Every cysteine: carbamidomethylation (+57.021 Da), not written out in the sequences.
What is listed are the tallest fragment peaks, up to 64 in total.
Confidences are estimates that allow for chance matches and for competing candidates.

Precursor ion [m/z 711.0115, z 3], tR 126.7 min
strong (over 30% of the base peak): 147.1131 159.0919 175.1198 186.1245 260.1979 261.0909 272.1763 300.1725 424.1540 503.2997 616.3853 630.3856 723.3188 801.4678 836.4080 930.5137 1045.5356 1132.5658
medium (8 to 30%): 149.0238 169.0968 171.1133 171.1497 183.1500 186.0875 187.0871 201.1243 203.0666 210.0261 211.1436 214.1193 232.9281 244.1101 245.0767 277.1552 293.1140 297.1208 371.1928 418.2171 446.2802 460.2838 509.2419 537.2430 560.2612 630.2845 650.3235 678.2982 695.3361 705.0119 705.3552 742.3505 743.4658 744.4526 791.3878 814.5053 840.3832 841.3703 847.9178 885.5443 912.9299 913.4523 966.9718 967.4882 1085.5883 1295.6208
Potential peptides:
1. LWMEYLYSDEGQLGWLK	very strong
Bonds covered: 14 of 16; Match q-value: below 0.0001; Order not fixed by the main ion series: L1-W2, M3-E4
Annotation: 147.1131 [y1]; 159.0919 [W immonium]; 171.1133 [int. LG]; 186.0875 [int. GQ]; 203.0666 [int. SD]; 244.1101 [int. GW]; 245.0767 [int. DE]; 260.1979 [y2]; 261.0909 [int. ME]; 272.1763 [a2]; 277.1552 [int. YL]; 293.1140 [int. EY]; 300.1725 [b2]; 424.1540 [int. MEY]; 446.2802 [y3]; 503.2997 [y4]; 537.2430 [int. MEYL]; 560.2612 [b4]; 616.3853 [y5]; 705.0119 [parent-H2O³⁺]; 723.3188 [b5]; 744.4526 [y6]; 801.4678 [y7]; 836.4080 [b6]; 930.5137 [y8]; 1045.5356 [y9]; 1132.5658 [y10]; 1295.6208 [y11]

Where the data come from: Cleaved with trypsin. Analysis was carried out on Q Exactive.